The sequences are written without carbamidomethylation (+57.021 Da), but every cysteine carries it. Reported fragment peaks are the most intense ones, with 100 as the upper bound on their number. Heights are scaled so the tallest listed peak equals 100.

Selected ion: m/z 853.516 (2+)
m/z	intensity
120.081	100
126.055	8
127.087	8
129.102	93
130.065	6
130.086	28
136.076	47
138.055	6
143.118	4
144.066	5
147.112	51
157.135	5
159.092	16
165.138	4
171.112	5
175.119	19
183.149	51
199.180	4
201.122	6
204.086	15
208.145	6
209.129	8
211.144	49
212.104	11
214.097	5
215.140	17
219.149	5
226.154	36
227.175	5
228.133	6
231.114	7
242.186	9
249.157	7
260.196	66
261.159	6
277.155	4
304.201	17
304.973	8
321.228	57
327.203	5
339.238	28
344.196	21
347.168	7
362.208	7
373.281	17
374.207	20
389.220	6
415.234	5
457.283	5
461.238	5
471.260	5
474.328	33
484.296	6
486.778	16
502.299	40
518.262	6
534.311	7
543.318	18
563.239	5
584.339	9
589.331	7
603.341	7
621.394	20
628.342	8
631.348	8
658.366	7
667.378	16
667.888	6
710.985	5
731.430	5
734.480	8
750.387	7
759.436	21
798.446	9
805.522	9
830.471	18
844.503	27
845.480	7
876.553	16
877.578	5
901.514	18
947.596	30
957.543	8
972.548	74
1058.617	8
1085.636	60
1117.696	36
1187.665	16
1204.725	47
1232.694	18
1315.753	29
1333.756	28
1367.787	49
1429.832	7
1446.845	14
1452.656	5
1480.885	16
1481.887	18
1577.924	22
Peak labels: 120.081: immonium F; 129.102: y1-H2O; 130.086: y1-NH3; 136.076: immonium Y; 143.118: internal GI-CO; 147.112: y1; 171.112: internal GI; 183.149: internal PL-CO; 199.180: internal IL-CO; 208.145: b2-H2O; 209.129: b2-NH3; 211.144: internal PL; 215.140: internal TI; 226.154: b2; 227.175: internal IL; 242.186: y2-H2O; 249.157: internal LY-CO; 260.196: y2; 261.159: internal LF; 277.155: internal LY; 321.228: b3-H2O; 327.203: internal IAAA; 339.238: b3; 344.196: internal LFT-H2O; 362.208: internal LFT; 373.281: y3; 374.207: internal PLY; 461.238: internal PLYS; 474.328: y4; 484.296: b4-H2O; 486.778: b10++; 502.299: b4; 518.262: internal PLYSG; 534.311: b11-H2O++; 543.318: b11++; 589.331: b5; 621.394: y5; 628.342: b6-H2O; 631.348: internal PLYSGI; 658.366: b13-H2O++; 667.378: b13++; 734.480: y6; 759.436: b7; 805.522: y7; 830.471: b8; 844.503: parent-H2O++; 876.553: y8; 901.514: b9; 947.596: y9; 972.548: b10; 1085.636: b11; 1117.696: y11; 1204.725: y12; 1232.694: b12; 1315.753: b13-H2O; 1333.756: b13; 1367.787: y13; 1446.845: b14; 1480.885: y14; 1481.887: y14 13C; 1577.924: y15
Sequence: KPLYSGIAAALFTILK
How sure: firm, 99%
PTMs: none
Formula: C83H136N18O20
Theoretical neutral mass: 1705.0178 Da
Matched intensity: 84%
Backbone bonds with an ion: 14 of 15
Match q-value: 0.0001
Protein: Uncharacterized protein (DPMN_163179, A0A9D4ERL0)
Protein positions: 125-140
Protein's organism: Dreissena polymorpha
Neutral mass: 1705.017 Da
Stretches of unproven order: G6-I7

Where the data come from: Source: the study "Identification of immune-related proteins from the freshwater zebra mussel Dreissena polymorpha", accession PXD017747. The biological material was derived from Dreissena polymorpha. The proteins underwent trypsin digestion. For these measurements the instrument was Q Exactive HF.